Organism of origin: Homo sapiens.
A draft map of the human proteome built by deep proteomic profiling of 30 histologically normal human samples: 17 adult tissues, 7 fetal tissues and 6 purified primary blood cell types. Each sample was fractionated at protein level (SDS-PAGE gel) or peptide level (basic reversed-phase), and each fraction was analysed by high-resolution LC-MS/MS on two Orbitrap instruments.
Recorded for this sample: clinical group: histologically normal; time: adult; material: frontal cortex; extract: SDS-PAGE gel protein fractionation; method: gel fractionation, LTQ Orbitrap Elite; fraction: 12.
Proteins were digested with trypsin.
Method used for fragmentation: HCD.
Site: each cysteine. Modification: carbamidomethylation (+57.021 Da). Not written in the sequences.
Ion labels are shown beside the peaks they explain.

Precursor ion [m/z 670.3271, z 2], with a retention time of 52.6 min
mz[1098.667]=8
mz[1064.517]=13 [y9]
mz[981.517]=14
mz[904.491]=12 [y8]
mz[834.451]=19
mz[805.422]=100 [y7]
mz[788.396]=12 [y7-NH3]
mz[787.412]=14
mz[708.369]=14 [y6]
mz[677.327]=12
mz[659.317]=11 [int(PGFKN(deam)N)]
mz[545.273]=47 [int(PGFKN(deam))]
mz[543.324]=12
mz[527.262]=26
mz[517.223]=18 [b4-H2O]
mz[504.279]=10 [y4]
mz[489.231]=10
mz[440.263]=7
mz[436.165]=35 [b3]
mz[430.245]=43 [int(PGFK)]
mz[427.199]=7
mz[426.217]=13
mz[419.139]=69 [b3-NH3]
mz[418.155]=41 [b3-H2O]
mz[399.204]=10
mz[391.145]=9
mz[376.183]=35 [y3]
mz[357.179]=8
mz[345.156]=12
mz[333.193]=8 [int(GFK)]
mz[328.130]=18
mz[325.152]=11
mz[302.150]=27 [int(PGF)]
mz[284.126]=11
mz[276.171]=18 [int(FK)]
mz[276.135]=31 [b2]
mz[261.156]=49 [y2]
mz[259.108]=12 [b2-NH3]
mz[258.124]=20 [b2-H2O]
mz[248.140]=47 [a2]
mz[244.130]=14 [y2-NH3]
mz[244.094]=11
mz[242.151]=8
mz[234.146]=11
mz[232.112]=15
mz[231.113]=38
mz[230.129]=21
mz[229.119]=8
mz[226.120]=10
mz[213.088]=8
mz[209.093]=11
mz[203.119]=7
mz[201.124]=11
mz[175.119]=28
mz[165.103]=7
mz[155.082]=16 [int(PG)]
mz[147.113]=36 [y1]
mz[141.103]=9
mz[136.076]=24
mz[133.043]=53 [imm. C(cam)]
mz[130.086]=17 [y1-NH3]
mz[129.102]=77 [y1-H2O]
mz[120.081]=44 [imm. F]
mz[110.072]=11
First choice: QFCVPGFKN(deam)NK (prob. 0.95)
PTMs: deamidation on N9; Precursor mass error: +0.4 ppm; Intensity explained: 67%; Bond coverage: 8 of 10; Protein match: Choline transporter-like protein 2 (SLC44A2, Q8IWA5); Protein positions: 137-147; Organism: Homo sapiens; Order not fixed by the main ion series: Q1-F2, G6-F7